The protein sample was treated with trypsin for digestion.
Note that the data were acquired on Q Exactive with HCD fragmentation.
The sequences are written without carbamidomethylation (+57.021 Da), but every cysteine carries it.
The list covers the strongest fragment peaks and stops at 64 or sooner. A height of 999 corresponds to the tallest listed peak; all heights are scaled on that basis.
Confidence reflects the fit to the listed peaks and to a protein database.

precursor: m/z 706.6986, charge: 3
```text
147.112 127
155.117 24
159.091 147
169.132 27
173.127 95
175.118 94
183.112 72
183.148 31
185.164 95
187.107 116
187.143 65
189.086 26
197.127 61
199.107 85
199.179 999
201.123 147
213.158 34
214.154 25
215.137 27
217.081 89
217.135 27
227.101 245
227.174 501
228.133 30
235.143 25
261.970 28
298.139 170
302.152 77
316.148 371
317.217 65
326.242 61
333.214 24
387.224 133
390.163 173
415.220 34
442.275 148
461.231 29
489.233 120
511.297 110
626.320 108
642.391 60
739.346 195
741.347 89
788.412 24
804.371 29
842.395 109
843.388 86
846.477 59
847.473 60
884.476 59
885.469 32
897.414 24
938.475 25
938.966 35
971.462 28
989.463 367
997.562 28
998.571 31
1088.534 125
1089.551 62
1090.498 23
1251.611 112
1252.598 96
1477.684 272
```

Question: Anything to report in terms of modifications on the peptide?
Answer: No reportable modification.

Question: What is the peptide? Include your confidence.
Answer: LIVTDVPEYVFTDDGHGLK
Confidence: 99%

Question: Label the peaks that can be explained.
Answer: 147.112: y1+ | 317.217: y3+ | 511.297: y5+ | 626.320: y6+ | 741.347: y7+ | 842.395: y8+ | 989.463: y9+ | 1088.534: y10+ | 1477.684: y13+ | 739.346: y13++ | 227.174: b2+ | 326.242: b3+ | 199.179: a2+ | 169.132: int(VP-CO) | 173.127: int(VT-CO) | 183.112: int(VT-H2O) | 185.164: int(IV-CO) | 189.086: int(TD-CO) | 197.127: int(VP) | 199.107: int(PE-CO) | 201.123: int(VT) | 213.158: int(IV) | 217.081: int(TD) | 227.101: int(PE) | 298.139: int(VTD-H2O) | 316.148: int(VTD) | 390.163: int(PEY) | 489.233: int(VPEY)